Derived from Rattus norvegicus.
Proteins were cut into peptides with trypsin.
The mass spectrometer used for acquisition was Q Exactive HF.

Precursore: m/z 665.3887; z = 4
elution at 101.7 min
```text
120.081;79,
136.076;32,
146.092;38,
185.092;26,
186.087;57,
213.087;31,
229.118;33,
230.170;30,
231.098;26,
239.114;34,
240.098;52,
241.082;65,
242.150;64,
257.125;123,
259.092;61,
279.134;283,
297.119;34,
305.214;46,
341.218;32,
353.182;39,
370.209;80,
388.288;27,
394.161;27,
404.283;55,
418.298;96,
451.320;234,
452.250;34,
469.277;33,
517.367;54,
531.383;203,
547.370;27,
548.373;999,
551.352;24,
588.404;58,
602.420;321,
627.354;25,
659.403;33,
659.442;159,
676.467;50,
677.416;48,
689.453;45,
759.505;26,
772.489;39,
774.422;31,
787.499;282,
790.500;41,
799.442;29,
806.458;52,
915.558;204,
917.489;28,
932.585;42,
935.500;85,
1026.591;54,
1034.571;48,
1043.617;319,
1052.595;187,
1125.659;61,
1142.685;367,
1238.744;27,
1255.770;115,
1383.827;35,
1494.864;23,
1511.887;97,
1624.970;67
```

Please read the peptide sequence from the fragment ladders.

Precursor: m/z 665.3887; charge: 4+; neutral mass: 2657.526 Da.

y ladder as read from the C-terminus, with water plus a proton (19.018) as the base:
y1 451.320: +432.302 = K(+304.21)
y2 548.373: +97.053 = P
y3 677.416: +129.043 = E
y4 806.458: +129.042 = E
y5 935.500: +129.042 = E
y6 1034.571: +99.071 = V
What remains between the final y ion and the whole peptide (MH+)? 1623.96 = a gap of unknown composition

Take a proton (1.007) as the start and read the b series from the N-terminus:
b1 418.298: +417.291 = L/I with the terminal +304.21
b2 531.383: +113.085 = L/I
b3 602.420: +71.037 = A
b4 659.442: +57.022 = G
b5 787.499: +128.057 = Q
b6 915.558: +128.059 = Q
b7 1043.617: +128.059 = Q
b8 1142.685: +99.068 = V
b9 1255.770: +113.085 = L/I
b10 1383.827: +128.057 = Q
b11 1511.887: +128.060 = Q
b12 1624.970: +113.083 = L/I

The peptide [+304.2071]-LLAGQQQVLQQLVEEEPK[+304.2071] is the match, with a theoretical mass of 2657.525 Da. The masses do not tell L from I, so that choice is not read from the ladders.

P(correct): 99%
Annotated peaks:
186.087: int(GQ)
229.118: int(VE)
231.098: int(EE-CO)
241.082: int(EE-H2O)
242.150: int(LQ)
257.125: int(QQ)
259.092: int(EE)
305.214: tag ion
341.218: int(QVL)
370.209: int(LQQ)
418.298: b1
451.320: y1
469.277: int(QQVL)
531.383: b2
548.373: y2
602.420: b3
659.403: y3-H2O
659.442: b4
677.416: y3
759.505: a5
787.499: b5
806.458: y4
915.558: b6
917.489: y5-H2O
935.500: y5
1026.591: b7-NH3
1034.571: y6
1043.617: b7
1125.659: b8-NH3
1142.685: b8
1238.744: b9-NH3
1255.770: b9
1383.827: b10
1494.864: b11-NH3
1511.887: b11
1624.970: b12